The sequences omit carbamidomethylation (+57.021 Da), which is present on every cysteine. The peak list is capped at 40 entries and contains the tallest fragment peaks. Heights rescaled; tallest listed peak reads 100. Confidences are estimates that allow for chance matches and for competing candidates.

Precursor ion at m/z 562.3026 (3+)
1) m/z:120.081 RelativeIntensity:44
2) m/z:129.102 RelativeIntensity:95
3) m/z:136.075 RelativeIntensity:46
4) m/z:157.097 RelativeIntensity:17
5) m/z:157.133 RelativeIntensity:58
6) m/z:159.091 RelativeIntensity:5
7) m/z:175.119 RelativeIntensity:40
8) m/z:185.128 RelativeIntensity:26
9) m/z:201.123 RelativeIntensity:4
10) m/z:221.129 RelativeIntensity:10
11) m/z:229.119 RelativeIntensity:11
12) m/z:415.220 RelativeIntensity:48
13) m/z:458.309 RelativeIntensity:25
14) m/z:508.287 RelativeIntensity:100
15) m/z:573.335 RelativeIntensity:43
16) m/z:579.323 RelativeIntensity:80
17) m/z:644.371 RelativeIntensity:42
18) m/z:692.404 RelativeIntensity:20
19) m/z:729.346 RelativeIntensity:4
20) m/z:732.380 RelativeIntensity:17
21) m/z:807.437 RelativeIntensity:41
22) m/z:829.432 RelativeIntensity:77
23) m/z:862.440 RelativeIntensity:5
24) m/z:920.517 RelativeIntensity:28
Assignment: GVSASTYVLDLAGLYR (90%)
Mods: none
Precursor error: +1.7 ppm
Explained intensity: 55%
Cleavages seen: 7 of 15
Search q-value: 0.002
Protein: Outer membrane efflux protein (PP_1798, Q88LX9)
Protein positions: 34-49
Measured neutral mass: 1683.886 Da
Order taken from the database: G1-V2, S3-V8, G13-Y15
Peak identities: 175.119 is y1, 508.287 is y4, 579.323 is y5, 692.404 is y6, 807.437 is y7, 920.517 is y8, 157.097 is b2, 129.102 is a2, 201.123 is int. LD-CO, 229.119 is int. LD, 136.075 is immonium Y
Another precursor seems to contribute: AIELYMTSMADAVIR (3+, m/z 561.95): 185.128 is b2, 458.309 is y4, 573.335 is y5, 644.371 is y6, 862.440 is y8

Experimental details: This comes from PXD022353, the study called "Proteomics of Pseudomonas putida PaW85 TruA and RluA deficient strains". Sample organism: Pseudomonas putida KT2440. Sample conditions: strain: PaW85 (KT2440 isogenic); material: whole cells; genotype: wild type; medium: M9 glucose + casamino acids; time: mid-log phase. The peptides result from digestion with trypsin. Spectra from LTQ Orbitrap XL.